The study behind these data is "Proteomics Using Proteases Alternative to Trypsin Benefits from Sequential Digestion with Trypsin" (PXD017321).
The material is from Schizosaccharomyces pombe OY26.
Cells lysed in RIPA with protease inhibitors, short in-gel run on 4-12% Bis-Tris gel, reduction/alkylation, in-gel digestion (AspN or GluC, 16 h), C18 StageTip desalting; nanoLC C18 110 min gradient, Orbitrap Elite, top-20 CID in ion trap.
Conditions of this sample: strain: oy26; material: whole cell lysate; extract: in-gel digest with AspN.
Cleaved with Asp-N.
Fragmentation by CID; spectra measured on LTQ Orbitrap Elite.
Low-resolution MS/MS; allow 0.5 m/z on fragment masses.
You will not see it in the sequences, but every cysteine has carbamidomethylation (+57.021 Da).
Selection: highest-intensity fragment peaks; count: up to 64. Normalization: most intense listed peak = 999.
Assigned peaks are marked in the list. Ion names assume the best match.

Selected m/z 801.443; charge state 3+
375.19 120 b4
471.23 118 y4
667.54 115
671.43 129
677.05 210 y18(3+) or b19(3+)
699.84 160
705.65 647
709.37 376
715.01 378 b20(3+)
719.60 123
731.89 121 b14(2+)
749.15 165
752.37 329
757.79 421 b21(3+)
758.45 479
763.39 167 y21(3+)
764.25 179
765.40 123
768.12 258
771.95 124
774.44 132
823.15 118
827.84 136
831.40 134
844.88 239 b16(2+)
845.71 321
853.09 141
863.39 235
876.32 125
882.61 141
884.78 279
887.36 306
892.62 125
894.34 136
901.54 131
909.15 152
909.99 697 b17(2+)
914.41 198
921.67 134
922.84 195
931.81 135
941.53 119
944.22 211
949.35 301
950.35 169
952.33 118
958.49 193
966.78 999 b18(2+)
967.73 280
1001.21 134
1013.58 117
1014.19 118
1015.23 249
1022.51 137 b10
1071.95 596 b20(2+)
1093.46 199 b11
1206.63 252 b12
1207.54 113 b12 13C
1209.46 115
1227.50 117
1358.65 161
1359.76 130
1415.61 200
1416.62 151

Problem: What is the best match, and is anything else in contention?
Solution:
  DGAMAARFTTALKKILENPLEI (prob. 0.99)